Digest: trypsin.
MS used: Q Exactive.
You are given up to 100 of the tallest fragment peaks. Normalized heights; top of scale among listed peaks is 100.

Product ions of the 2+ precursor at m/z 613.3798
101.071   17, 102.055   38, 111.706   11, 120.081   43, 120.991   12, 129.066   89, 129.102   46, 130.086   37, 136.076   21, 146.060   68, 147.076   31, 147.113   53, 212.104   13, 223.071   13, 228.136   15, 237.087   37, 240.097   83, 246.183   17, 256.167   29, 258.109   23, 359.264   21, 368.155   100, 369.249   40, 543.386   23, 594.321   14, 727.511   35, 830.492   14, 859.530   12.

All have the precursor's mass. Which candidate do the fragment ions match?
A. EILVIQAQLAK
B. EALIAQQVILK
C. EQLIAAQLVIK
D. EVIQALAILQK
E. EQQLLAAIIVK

E, peptide EQQLLAAIIVK. Matched ions (b and y): 1 for A, 1 for B, 3 for C, 1 for D and 6 for E.

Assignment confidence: very strong
Peak assignments: y1 147.11, y2 246.18, y3 359.26, y5 543.39, y7 727.51, b2 258.11, y1-H2O 129.10, y1-NH3 130.09, b2-H2O 240.10, b3-H2O 368.16, b5-H2O 594.32, a1 102.06, internal LAA 256.17, internal LLAA 369.25, Imm-Q 101.07